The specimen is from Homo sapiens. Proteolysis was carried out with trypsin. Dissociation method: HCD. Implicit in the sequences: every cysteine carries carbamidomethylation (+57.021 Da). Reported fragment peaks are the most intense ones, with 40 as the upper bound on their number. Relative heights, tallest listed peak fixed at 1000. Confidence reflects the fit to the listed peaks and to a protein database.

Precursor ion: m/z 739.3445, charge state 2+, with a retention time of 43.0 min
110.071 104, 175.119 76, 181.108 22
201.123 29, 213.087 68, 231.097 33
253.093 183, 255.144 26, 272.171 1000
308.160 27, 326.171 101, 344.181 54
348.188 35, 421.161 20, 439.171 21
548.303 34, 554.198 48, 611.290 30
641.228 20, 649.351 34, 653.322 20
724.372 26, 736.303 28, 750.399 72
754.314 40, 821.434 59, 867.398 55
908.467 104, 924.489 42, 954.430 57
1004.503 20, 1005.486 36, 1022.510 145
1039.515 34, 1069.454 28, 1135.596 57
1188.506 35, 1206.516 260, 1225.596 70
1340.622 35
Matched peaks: y1 +R = 175.119, y2 +P = 272.171, y5 +SHD = 611.290, y6 +L = 724.372, y8 +SL = 924.489, y9 +N(deam) = 1039.515, y10 +W = 1225.596, y11 +D = 1340.622, b2 +HD = 253.093, b3 +W = 439.171, b4 +N(deam) = 554.198, b5 +S = 641.228, b6 +L = 754.314, b7 +L = 867.398, b8 +S = 954.430, b10 +HD = 1206.516, y2-17 = 255.144, b3-18 = 421.161, b6-18 = 736.303, b10-18 = 1188.506, internal SL = 201.123, internal DP = 213.087, Imm-H = 110.071
Best hit: HDWN(deam)SLLSHDPR
ID confidence: very high, 99%
Mods: deamidation on N4
Monoisotopic mass: 1476.6746 Da
Precursor error: -0.1 ppm
Matched intensity: 72%
Bond coverage: 10 of 11
From protein: FAD-dependent oxidoreductase domain-containing protein 2 (FOXRED2, Q8IWF2)
Residues: 97-108
Protein's organism: Homo sapiens
Precursor neutral mass: 1476.674 Da